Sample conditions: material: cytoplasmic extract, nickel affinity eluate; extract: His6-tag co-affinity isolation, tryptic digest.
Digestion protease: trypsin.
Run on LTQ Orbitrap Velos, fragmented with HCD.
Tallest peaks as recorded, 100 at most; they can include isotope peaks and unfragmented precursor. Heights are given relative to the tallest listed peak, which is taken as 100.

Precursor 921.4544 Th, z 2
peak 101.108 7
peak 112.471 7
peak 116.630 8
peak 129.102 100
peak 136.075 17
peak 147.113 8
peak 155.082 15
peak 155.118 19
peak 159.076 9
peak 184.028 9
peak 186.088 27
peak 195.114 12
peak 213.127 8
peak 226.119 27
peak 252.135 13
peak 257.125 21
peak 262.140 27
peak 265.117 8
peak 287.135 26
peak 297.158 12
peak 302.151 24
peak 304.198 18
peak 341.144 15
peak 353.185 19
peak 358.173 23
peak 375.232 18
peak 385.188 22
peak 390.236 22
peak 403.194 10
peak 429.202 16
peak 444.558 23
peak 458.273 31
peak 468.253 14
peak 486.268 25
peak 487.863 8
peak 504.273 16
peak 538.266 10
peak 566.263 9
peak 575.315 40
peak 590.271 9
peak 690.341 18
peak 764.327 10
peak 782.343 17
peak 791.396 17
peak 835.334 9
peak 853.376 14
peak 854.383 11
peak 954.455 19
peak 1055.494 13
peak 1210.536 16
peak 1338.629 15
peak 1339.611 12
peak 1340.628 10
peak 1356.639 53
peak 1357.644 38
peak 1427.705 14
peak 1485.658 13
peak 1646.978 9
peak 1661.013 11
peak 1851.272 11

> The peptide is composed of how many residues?
A total of 17 residues.

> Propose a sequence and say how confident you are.
- KTGQAPGFTYTDANKN[+0.9840]K (0.98)

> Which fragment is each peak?
a1 at 101.108 | y1-H2O at 129.102 | imm(Y) at 136.075 | y1 at 147.113 | b2-NH3 at 213.127 | internal APG at 226.119 | internal GQA at 257.125 | y2 at 262.140 | internal TGQ at 287.135 | internal QAP at 297.158 | internal PGF at 302.151 | internal NKN[+0.9840] at 358.173 | y3 at 390.236 | a5 at 458.273 | b5-H2O at 468.253 | b5 at 486.268 | y4 at 504.273 | internal PGFTY at 566.263 | y5 at 575.315 | y6 at 690.341 | y7 at 791.396 | y8 at 954.455 | y9 at 1055.494 | b13 at 1338.629 | y12-NH3 at 1339.611 | y12 at 1356.639 | y12 M+1 at 1357.644 | y13 at 1427.705